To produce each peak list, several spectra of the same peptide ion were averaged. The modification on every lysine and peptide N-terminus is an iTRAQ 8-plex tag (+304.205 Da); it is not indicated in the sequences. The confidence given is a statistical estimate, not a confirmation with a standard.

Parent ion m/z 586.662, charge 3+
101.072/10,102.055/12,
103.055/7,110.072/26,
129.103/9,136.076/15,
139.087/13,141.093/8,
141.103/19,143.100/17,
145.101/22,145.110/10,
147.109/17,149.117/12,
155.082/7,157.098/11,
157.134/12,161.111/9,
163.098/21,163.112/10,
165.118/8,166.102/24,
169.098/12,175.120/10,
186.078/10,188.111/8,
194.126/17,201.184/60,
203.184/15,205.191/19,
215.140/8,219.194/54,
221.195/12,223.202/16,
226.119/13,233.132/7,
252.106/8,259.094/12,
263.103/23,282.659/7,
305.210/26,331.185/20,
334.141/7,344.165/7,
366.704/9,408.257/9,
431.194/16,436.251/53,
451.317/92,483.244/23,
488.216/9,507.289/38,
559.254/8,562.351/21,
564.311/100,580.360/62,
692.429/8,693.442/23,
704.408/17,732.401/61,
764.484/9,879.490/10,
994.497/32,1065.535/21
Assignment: MAGPAFDALEK
Match probability: 99%
Modified residues: only the fixed ones; Share of listed intensity explained: 53%; Cleavages seen: 8 of 10; Protein match: Galactofuranose-binding protein YtfQ (ytfQ, P39325); Protein positions: 272-282; Protein's organism: Escherichia coli; Residues whose order the peaks leave open: P4-A5, F6-D7
Ion assignments: {"102.055": "Imm-E", "141.103": "internal PA-CO", "155.082": "internal GP", "169.098": "internal PA", "226.119": "internal AGP", "263.103": "internal FD", "305.210": "tag ion", "334.141": "internal AFD", "408.257": "a1", "431.194": "internal PAFD", "436.251": "b1", "451.317": "y1", "507.289": "b2", "562.351": "y2-H2O", "564.311": "b3", "580.360": "y2", "693.442": "y3", "704.408": "a5", "732.401": "b5", "764.484": "y4", "879.490": "parent++", "994.497": "b7", "1065.535": "b8"}

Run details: Derived from Escherichia coli. The data were collected using HCD fragmentation.